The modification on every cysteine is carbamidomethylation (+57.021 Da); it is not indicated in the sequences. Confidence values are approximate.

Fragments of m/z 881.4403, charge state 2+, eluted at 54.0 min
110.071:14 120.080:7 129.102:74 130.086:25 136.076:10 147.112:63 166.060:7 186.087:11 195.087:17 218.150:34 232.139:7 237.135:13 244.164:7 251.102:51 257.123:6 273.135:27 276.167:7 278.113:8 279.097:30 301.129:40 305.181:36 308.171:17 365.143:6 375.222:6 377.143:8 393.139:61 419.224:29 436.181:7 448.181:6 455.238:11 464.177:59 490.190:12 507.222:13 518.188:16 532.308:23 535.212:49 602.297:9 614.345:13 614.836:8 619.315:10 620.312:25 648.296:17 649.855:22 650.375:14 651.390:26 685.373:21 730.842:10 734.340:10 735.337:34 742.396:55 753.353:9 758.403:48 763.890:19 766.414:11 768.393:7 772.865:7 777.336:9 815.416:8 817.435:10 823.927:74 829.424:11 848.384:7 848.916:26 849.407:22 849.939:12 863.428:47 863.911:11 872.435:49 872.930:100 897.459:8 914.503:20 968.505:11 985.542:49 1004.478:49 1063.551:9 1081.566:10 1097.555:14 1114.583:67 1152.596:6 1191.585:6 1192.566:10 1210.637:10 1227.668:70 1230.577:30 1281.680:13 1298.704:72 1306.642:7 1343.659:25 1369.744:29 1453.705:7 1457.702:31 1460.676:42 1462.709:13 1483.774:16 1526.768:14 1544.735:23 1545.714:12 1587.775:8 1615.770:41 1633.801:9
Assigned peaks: y1 147.112, y2 218.150, y3 305.181, y4 419.224, y5 532.308, y7 758.403, y8 914.503, y9 985.542, y10 1114.583, y11 1227.668, y12 1298.704, y12^2 649.855, y13 1369.744, y13^2 685.373, y14 1483.774, y14^2 742.396, y15^2 823.927, b2 279.097, b3 393.139, b4 464.177, b5 535.212, b6 648.296, b7 777.336, b8 848.384, b9 1004.478, b11 1230.577, b12 1343.659, b13 1457.702, b14 1544.735, b14^2 772.865, b15 1615.770, y1-18 129.102, y1-17 130.086, y10-17 1097.555, y11-17 1210.637, y12-17 1281.680, y15-17^2 815.416, b5-17 518.188, a2 251.102, a3 365.143, a4 436.181, a5 507.222, a15 1587.775, p-18^2 872.435, p-17^2 872.930, int(NA) 186.087, int(NAA) 257.123, int(YN) 278.113, immonium Y 136.076
Shortlist:
1) DYNAALEARPEINSAK - 99%
Modified residues: none
Molecular formula: C75H120N22O27
Monoisotopic mass: 1760.8693 Da
Error: -1.9 ppm
Bond coverage: 14 of 15
Observed mass: 1760.866 Da

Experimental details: Proteolysis was carried out with trypsin. The peptide ions were fragmented by HCD; the mass spectrometer was Orbitrap Exploris 480.